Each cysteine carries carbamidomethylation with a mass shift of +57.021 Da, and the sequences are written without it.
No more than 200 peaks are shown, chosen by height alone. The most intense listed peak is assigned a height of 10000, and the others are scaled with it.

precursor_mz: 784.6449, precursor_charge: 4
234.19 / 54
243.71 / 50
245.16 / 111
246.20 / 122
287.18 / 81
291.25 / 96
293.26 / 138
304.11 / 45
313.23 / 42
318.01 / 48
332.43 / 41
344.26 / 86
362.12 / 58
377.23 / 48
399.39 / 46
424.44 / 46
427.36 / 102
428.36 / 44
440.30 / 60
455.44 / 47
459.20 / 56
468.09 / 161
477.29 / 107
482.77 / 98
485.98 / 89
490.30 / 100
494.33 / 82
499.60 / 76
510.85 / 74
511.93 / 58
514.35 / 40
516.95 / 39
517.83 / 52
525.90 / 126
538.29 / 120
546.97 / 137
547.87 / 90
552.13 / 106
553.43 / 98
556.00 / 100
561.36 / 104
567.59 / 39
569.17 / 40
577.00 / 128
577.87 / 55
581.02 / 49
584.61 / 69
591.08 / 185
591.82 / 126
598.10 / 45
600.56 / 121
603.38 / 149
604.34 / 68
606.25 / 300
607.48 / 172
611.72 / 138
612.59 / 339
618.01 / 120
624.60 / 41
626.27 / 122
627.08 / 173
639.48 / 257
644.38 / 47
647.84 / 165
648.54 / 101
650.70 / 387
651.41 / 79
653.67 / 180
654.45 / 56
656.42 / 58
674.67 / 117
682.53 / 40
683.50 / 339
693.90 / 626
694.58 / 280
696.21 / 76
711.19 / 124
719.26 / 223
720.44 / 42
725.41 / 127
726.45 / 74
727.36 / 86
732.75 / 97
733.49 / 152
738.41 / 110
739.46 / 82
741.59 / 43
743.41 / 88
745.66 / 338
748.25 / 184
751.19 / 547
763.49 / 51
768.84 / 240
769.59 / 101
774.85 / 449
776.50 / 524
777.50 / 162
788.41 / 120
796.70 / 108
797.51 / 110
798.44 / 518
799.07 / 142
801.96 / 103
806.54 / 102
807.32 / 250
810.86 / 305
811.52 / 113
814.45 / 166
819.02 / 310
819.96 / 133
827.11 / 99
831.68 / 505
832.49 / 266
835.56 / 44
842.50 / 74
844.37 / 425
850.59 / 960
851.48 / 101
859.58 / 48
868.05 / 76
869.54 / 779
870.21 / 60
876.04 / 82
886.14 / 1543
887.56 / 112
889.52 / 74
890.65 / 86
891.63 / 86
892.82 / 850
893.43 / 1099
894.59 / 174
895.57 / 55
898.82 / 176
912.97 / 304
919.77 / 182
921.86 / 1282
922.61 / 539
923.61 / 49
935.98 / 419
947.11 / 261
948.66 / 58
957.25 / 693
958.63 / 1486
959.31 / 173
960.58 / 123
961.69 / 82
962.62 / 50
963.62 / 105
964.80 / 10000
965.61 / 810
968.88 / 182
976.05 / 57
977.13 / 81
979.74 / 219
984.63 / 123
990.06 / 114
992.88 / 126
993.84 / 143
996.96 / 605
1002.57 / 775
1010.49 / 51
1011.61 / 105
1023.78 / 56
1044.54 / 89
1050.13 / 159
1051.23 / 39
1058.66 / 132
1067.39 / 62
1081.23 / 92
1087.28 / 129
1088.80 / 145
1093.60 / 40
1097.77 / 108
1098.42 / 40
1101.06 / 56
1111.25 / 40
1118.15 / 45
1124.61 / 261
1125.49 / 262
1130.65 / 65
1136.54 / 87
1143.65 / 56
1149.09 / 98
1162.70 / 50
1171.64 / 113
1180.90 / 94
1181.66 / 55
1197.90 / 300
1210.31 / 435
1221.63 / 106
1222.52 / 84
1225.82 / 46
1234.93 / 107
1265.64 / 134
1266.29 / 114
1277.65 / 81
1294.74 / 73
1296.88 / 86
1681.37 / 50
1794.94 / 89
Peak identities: 606.25 = y5, 719.26 = y6, 776.50 = y7, 693.90 = y13^2+, 850.59 = y16^2+, 886.14 = y17^2+, 921.86 = y18^2+, 957.25 = y19^2+, 798.44 = y24^3+, 831.68 = y25^3+, 892.82 = y27^3+, 964.80 = y29^3+, 612.59 = b12^2+, 683.50 = b14^2+, 819.02 = b17^2+, 958.63 = y29-H2O^3+, 720.44 = y6 isotope, 777.50 = y7 isotope
Best candidate: MISQALVASHNAAAAEALSMAHALGIEDQSK
Confidence in the match: secure
Not ruled out: n/a
Calculated monoisotopic mass: 3134.5489 Da
Error: +0.5 ppm
Explained intensity: 45%
Backbone bonds with an ion: 13 of 30
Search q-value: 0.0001
Source protein: Dehydrogenase-like protein (Tb03.27F10.410, Q57WY0)
Species: Trypanosoma brucei
Measured neutral mass: 3134.550 Da

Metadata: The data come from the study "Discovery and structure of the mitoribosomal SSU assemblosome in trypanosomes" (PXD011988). Sample source (organism): Trypanosoma brucei brucei TREU927. Sample details: strain: TREU927; material: affinity-purified mitoribosomal small subunit assembly intermediate. Enzyme used for proteolysis: trypsin. For these measurements the instrument was LTQ Orbitrap Elite. Expect fragment mass errors of up to 0.5 m/z.